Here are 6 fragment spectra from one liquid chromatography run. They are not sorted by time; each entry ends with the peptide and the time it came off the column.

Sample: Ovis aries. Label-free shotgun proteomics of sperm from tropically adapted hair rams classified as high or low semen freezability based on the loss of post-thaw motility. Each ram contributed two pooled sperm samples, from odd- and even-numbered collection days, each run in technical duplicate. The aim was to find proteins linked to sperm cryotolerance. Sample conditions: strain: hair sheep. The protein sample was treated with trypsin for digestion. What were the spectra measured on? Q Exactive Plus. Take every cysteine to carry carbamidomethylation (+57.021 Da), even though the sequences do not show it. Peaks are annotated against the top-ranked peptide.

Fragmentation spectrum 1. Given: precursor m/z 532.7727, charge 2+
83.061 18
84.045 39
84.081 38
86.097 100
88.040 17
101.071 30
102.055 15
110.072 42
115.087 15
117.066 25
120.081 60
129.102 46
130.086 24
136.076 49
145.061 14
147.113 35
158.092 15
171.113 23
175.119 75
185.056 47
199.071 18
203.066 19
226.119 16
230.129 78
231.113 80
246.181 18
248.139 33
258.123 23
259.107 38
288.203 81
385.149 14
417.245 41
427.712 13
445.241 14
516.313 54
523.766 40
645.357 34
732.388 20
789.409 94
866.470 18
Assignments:
175.119,y1 +R
288.203,y2 +L
417.245,y3 +E
516.313,y4 +V
645.357,y5 +E
732.388,y6 +S
789.409,y7 +G
158.092,y1-NH3
258.123,b2-H2O
259.107,b2-NH3
101.071,a1
248.139,a2
523.766,precursor-H2O++
117.066,internal-GS-CO
145.061,internal-GS
84.045,Imm-E-H2O
86.097,Imm-L/I
102.055,Imm-E
120.081,Imm-F
Peptide: QFGSEVELR
Assignment confidence: 0.99
tR = 34.1 min

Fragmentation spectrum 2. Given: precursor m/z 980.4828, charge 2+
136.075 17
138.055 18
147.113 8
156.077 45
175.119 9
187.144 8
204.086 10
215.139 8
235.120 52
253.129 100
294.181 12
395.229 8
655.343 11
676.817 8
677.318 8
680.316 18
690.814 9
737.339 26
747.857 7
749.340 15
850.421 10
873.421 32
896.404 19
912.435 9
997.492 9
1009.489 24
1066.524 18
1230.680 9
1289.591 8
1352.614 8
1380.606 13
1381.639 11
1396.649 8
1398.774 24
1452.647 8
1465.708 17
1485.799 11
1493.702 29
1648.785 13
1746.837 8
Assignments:
156.077,y1 +H
253.129,y2 +P
680.316,y6
737.339,y7 +G
850.421,y8 +I
997.492,y9 +F
1452.647,y13
1648.785,y15 +PV
873.421,y16++ +P
215.139,b2 +IT
235.120,y2-H2O
294.181,b3-H2O
187.144,a2
395.229,internal-TPPV
Peptide: ITPPVTCGHFIGPGCLPH
Assignment confidence: 0.99
tR = 52.3 min

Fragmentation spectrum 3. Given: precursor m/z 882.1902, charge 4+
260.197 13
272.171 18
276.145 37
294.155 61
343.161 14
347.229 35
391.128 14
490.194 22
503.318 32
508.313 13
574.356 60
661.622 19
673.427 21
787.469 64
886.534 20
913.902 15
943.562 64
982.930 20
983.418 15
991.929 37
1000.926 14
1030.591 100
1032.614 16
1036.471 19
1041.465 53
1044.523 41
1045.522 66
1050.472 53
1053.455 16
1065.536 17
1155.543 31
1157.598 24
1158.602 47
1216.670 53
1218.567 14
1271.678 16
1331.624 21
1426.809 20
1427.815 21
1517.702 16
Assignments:
260.197,y2 +LK
347.229,y3 +S
503.318,y5 +GV
574.356,y6 +A
673.427,y7 +V
787.469,y8 +N
886.534,y9 +V
943.562,y10 +G
1030.591,y11 +S
1216.670,y12 +W
1426.809,y14 +PL
294.155,b3 +GVH
1331.624,b12
1517.702,b14 +GE
913.902,b17++ +HGD
1000.926,b19++ +SS
1050.472,b20++ +V
1155.543,b22++ +PL
276.145,b3-H2O
991.929,b19-H2O++
1041.465,b20-H2O++
1427.815,y14 iso1
Peptide: GVHPSSCHGWIIGEHGDSSVPLWSGVNVAGVSLK
Assignment confidence: 0.99
tR = 74.2 min

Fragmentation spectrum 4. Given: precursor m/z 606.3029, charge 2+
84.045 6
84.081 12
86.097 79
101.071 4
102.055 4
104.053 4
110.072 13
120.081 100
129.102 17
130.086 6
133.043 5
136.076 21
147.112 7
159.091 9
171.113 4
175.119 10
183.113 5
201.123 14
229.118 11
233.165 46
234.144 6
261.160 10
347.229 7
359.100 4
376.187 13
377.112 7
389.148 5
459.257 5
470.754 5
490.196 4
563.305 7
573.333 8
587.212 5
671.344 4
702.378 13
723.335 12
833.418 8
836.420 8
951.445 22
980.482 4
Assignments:
147.112,y1 +K
234.144,y2 +S
347.229,y3 +L
563.305,y5 +SE
723.335,y6 +C
836.420,y7 +I
951.445,y8 +D
261.160,b2 +FL
376.187,b3 +D
129.102,y1-H2O
130.086,y1-NH3
233.165,a2
183.113,internal-LS-H2O
201.123,internal-LS
229.118,internal-LD
359.100,internal-CSE-H2O
377.112,internal-CSE
389.148,internal-DIC
490.196,internal-ICSE
84.045,Imm-E-H2O
84.081,Imm-K-NH3
86.097,Imm-L/I
102.055,Imm-E
120.081,Imm-F
133.043,Imm-C(cam)
Peptide: FLDICSELSK
Assignment confidence: 0.99
tR = 53.3 min

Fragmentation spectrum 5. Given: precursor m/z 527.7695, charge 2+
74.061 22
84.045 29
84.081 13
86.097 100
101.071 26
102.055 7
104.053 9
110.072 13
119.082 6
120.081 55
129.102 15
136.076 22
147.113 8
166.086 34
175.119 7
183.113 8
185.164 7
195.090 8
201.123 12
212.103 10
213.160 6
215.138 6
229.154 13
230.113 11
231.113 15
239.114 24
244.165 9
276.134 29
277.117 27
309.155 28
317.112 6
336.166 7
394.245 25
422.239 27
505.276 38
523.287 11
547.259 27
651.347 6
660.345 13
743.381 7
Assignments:
166.086,y1 +F
239.114,b2 +TH
336.166,b3 +P
547.259,b5 +PN
660.345,b6 +I
276.134,y2-H2O
277.117,y2-NH3
743.381,b7-H2O
74.061,a1
212.103,internal-PN
215.138,internal-IT
230.113,internal-TQ
309.155,internal-PPN
422.239,internal-PPNI
523.287,internal-PPNIT
651.347,internal-PPNITQ
84.045,Imm-Q-NH3
86.097,Imm-L/I
101.071,Imm-Q
110.072,Imm-H
120.081,Imm-F
Peptide: THPPNITQF
Assignment confidence: 0.99
tR = 36.5 min

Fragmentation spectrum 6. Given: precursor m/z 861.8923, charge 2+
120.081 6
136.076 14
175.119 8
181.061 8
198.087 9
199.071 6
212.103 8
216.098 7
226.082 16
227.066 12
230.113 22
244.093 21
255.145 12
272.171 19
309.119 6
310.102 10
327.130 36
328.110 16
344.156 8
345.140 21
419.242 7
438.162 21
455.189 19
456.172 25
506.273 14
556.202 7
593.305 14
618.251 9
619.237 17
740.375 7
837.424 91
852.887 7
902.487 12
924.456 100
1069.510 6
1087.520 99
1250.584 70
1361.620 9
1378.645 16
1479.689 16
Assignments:
175.119,y1 +R
272.171,y2 +P
419.242,y3 +F
506.273,y4 +S
593.305,y5 +S
740.375,y6 +F
837.424,y7 +P
924.456,y8 +S
1087.520,y9 +Y
1250.584,y10 +Y
1378.645,y11 +Q
1479.689,y12 +T
244.093,b2 +QD
345.140,b3 +T
255.145,y2-NH3
1069.510,y9-H2O
1361.620,y11-NH3
226.082,b2-H2O
227.066,b2-NH3
327.130,b3-H2O
328.110,b3-NH3
455.189,b4-H2O
456.172,b4-NH3
618.251,b5-H2O
619.237,b5-NH3
216.098,a2
852.887,precursor-H2O++
212.103,internal-TQ-H2O
230.113,internal-TQ
120.081,Imm-F
136.076,Imm-Y
Peptide: QDTQYYSPFSSFPR
Assignment confidence: 0.99
tR = 60.0 min